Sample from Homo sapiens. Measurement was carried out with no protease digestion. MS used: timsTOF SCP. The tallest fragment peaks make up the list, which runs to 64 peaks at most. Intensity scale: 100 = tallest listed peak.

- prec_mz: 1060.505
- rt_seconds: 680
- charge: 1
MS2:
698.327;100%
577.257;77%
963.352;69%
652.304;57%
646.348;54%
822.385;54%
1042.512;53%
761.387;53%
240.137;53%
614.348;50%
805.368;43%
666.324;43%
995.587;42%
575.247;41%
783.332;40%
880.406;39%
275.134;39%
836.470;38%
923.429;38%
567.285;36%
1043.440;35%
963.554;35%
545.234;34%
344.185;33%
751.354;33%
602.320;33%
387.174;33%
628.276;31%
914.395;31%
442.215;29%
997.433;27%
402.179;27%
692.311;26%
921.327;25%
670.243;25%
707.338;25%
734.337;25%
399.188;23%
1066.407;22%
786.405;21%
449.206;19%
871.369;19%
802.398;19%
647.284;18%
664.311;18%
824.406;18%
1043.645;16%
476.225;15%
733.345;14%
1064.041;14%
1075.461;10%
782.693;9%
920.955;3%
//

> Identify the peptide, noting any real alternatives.
1) HTASPTGMMK, probability 99%

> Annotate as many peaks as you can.
577.257  b6-H2O
652.304  b7
822.385  y8
1042.512  precursor-H2O
805.368  y8-NH3
783.332  b8
923.429  y9
567.285  y5
1043.440  precursor-NH3
751.354  y7
387.174  int. PTGM
914.395  b9
734.337  y7-NH3
647.284  y6-NH3
664.311  y6
476.225  b5-H2O
733.345  y7-H2O